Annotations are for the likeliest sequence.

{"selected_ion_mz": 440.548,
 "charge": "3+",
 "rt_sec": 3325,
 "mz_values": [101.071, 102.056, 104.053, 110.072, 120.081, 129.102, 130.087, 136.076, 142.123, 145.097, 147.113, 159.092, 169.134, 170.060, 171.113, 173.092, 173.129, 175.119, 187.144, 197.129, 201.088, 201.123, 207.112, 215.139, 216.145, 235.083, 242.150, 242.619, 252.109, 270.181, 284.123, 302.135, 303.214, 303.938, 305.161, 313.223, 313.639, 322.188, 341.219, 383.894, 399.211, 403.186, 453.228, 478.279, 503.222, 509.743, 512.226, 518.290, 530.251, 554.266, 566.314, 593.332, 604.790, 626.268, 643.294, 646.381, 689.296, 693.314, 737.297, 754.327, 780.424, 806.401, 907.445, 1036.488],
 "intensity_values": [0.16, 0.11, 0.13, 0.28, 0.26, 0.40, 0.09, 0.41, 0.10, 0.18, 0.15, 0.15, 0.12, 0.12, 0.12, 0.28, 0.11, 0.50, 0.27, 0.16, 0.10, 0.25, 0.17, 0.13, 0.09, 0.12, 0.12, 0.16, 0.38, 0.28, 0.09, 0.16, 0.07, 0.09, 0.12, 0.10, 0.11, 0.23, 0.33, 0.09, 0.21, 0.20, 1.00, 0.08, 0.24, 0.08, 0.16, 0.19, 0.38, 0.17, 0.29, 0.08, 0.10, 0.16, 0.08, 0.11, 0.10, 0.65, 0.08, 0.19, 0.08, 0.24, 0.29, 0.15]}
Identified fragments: 101.07 -> imm. Q, 104.05 -> imm. M, 110.07 -> imm. H, 120.08 -> imm. F, 136.08 -> imm. Y, 175.12 -> y1, 235.08 -> b2-NH3, 252.11 -> b2, 305.16 -> y2-NH3, 313.64 -> b5(2+), 322.19 -> y2, 453.23 -> y3, 503.22 -> internal PYNQ, 512.23 -> b4, 566.31 -> y4, 626.27 -> b5, 737.30 -> b6-NH3, 754.33 -> b6
Proposed sequence: NHPYNQIMFR (confidence 0.99)
Formula: C59H86N18O15S
Bond coverage: 7 of 9
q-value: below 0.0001
From protein: Antiviral innate immune response receptor RIG-I (Rigi, Q6Q899)
Protein positions: 381-390
Taxon: Mus musculus
Order taken from the database: N1-H2, P3-Y4

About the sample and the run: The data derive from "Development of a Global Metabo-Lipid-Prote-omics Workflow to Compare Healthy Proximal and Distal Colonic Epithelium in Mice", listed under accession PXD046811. The sample analysed here came from Mus musculus. The sample: genotype: wild type; health: healthy. Digestion: trypsin. Which instrument and fragmentation? Q Exactive HF-X and HCD.